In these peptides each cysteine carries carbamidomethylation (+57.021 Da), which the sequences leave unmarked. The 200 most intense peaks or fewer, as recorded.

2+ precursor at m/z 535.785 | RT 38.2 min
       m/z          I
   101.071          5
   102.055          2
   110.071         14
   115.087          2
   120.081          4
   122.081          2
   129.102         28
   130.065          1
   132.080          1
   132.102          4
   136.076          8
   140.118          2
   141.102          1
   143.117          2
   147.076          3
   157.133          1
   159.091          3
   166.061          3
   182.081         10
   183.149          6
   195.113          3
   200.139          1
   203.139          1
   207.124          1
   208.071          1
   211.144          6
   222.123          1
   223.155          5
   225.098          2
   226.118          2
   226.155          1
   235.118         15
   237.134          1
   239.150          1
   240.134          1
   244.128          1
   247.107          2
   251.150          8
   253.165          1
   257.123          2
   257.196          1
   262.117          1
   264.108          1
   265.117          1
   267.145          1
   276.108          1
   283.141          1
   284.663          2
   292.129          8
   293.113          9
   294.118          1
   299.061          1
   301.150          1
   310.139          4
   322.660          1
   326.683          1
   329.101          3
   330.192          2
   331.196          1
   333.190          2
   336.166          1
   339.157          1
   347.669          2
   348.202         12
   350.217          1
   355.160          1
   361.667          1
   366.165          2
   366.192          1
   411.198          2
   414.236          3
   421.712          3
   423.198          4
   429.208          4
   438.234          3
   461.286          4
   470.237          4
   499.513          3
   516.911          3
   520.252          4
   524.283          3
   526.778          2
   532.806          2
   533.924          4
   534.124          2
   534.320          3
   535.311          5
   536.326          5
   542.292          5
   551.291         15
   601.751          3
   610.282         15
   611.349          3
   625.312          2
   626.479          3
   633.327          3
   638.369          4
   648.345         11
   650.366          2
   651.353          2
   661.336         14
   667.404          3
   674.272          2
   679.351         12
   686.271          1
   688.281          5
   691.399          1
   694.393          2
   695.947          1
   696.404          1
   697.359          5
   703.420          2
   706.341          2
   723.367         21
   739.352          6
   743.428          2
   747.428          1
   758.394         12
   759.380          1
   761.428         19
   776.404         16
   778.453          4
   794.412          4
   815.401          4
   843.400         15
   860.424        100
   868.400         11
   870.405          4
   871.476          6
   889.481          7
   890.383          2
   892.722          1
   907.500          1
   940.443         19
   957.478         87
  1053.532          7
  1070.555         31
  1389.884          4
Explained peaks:
- 182.081: y1
- 310.139: y2
- 438.234: y3
- 610.282: y5
- 723.367: y6
- 860.424: y7
- 957.478: y8
- 211.144: b2
- 348.202: b3
- 461.286: b4
- 761.428: b7
- 889.481: b8
- 292.129: y2-H2O
- 293.113: y2-NH3
- 706.341: y6-NH3
- 843.400: y7-NH3
- 421.712: y7-H2O++
- 940.443: y8-NH3
- 470.237: y8-H2O++
- 330.192: b3-H2O
- 871.476: b8-H2O
- 183.149: a2
- 526.778: precursor-H2O++
- 1070.555: precursor
- 207.124: internal PH-CO
- 223.155: internal HL-CO
- 235.118: internal PH
- 244.128: internal DK
- 251.150: internal HL
- 301.150: internal GDK
- 414.236: internal LGDK
- 423.198: internal HLGD
- 429.208: internal GDKQ
- 520.252: internal PHLGD
- 648.345: internal PHLGDK
- 101.071: immonium Q
- 110.071: immonium H
- 136.076: immonium Y
- 294.118: y2-NH3 iso1
- 331.196: b3-H2O iso1
Leading candidate: IPHLGDKQY (prob. 99%)
Chemical formula: C49H75N13O14; Theoretical neutral mass: 1069.5556 Da; Share of listed intensity explained: 61%; Bond coverage: 7 of 8; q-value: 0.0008; Measured neutral mass: 1069.555 Da; Residues the ladder does not order: G5-D6

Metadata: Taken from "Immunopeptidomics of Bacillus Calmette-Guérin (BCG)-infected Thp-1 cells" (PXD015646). Conditions of this sample: organism: Homo sapiens infected with Mycobacterium bovis BCG; strain: THP-1; material: macrophage-like cells (PMA-differentiated); treatment: infection with BCG-GFP; extract: HLA class I-bound peptides (W6/32 immunoprecipitation); fraction: pooled even HPLC fractions. These peptides were analyzed without prior protease digestion. For these measurements the instrument was Orbitrap Fusion Lumos.